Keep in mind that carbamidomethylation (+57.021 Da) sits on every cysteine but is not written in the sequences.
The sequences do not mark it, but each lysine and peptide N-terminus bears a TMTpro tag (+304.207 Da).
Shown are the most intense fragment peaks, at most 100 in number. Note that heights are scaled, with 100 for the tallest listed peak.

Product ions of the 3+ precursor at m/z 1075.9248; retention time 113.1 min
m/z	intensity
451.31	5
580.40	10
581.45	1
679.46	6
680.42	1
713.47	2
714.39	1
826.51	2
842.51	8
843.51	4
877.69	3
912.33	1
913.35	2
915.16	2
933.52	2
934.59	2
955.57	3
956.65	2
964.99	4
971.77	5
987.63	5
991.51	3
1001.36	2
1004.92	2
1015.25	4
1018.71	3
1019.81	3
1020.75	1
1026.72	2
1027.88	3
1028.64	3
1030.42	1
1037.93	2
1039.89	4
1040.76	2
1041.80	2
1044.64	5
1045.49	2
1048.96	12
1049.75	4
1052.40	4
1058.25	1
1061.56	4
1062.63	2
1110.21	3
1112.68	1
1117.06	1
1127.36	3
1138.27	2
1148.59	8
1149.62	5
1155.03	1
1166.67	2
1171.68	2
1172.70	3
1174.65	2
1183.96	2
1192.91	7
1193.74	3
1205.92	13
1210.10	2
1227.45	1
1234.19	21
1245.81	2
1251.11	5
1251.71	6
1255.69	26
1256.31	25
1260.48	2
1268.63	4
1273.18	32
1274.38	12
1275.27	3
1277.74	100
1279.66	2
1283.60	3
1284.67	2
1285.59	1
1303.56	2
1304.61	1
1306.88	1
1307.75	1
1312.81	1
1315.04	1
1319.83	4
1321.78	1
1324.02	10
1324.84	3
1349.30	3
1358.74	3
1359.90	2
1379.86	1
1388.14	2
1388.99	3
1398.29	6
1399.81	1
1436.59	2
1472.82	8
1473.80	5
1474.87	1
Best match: EALSDLQSPLNPCVILSELYVEK (prob. 99%)
Molecular formula: C132[13C]14H239N29[15N]4O45S
Calculated monoisotopic mass: 3224.7500 Da
Error: +0.8 ppm
Matched intensity: 19%
Cleavages seen: 9 of 22
Source protein: Phosphatidylinositol 4,5-bisphosphate 3-kinase catalytic subunit beta isoform (PIK3CB, P42338)
Taxon: Homo sapiens
Precursor neutral mass: 3224.753 Da
Peak labels: y1 at 451.31; y2 at 580.40; y2 iso1 at 581.45; y3 at 679.46; y3 iso1 at 680.42; y4 at 842.51; y4 iso1 at 843.51; y12²⁺ at 877.69; y13²⁺ at 934.59; y5 at 955.57; y5 iso1 at 956.65; b7-NH3 at 1044.64; b7-NH3 iso1 at 1045.49; b7 at 1061.56; b7 iso1 at 1062.63; b8 at 1148.59; b8 iso1 at 1149.62; b21²⁺ at 1324.02; b10 at 1358.74; b10 iso1 at 1359.90; b11 at 1472.82; b11 iso1 at 1473.80

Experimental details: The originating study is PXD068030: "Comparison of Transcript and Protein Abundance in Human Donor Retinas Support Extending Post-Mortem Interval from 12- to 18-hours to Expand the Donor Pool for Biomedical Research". Origin (species): Homo sapiens. Sample details: material: retina (macular punch inferior to fovea); mixed in multiplex: post-mortem interval 12 h and 18 h, 7 donors; fraction: high pH fraction 31% acetonitrile. The proteins underwent trypsin digestion. Mass spectrometer: Orbitrap Eclipse. Fragmentation method: CID. Low-resolution MS/MS; allow 0.5 m/z on fragment masses.